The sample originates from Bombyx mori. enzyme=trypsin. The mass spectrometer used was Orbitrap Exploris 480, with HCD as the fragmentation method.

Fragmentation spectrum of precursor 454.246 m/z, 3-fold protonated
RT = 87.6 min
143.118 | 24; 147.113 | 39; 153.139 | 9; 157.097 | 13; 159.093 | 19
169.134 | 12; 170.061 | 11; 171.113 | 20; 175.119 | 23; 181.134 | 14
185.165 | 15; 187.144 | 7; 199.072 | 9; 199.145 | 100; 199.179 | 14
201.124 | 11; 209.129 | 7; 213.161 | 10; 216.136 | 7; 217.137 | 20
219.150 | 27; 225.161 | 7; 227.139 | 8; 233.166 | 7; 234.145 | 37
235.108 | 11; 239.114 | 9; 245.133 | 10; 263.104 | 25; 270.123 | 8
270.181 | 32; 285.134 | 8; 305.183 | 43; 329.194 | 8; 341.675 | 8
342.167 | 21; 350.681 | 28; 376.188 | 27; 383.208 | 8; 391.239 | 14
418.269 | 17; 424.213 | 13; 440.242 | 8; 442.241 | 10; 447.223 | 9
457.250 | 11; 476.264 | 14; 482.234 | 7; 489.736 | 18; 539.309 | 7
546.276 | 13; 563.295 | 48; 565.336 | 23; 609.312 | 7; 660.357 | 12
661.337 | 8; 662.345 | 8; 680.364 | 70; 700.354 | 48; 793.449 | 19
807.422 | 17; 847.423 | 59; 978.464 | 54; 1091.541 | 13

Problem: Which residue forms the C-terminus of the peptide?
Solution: R, arginine.

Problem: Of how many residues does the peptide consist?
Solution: 12 residues in total.

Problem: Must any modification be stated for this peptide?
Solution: No, none to report.

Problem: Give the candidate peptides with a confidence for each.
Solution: IGVIMFHSFGPR
Probability correct: 99%
Other possibilities: none

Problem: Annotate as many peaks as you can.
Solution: 175.119 is y1, 329.194 is y3, 476.264 is y4, 563.295 is y5, 700.354 is y6, 350.681 is y6^2, 847.423 is y7, 424.213 is y7^2, 978.464 is y8, 489.736 is y8^2, 1091.541 is y9, 546.276 is y9^2, 171.113 is b2, 270.181 is b3, 341.675 is y6-H2O^2, 342.167 is y6-NH3^2, 143.118 is a2